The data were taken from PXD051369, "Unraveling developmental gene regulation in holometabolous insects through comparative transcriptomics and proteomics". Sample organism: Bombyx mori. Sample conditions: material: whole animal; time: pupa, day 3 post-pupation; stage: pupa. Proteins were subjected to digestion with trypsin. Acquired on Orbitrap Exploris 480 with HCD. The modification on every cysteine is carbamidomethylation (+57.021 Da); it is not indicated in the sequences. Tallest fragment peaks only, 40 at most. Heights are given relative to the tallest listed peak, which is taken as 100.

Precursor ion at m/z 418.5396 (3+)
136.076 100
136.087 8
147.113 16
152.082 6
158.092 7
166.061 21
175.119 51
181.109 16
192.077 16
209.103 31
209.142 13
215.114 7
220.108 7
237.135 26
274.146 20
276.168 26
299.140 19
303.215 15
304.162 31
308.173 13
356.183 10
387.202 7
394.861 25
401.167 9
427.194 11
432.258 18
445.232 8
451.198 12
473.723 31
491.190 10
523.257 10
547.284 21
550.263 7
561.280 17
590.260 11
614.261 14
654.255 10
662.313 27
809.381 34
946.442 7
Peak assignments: 175.12 (y1), 304.16 (y2), 432.26 (y3), 547.28 (y4), 274.15 (y4 2+), 662.31 (y5), 809.38 (y6), 946.44 (y7), 473.72 (y7 2+), 523.26 (y8 2+), 394.86 (y9 3+), 209.10 (b2), 308.17 (b3), 445.23 (b4), 158.09 (y1-NH3), 181.11 (a2), 209.14 (HV-CO internal), 237.14 (HV internal)
Best hit: AHVHFDDKER (0.99)
Monoisotopic mass: 1252.5949 Da
Intensity explained: 52%
Bonds covered: 9 of 9
Neutral mass: 1252.597 Da
Cleavage: one end was not made by the enzyme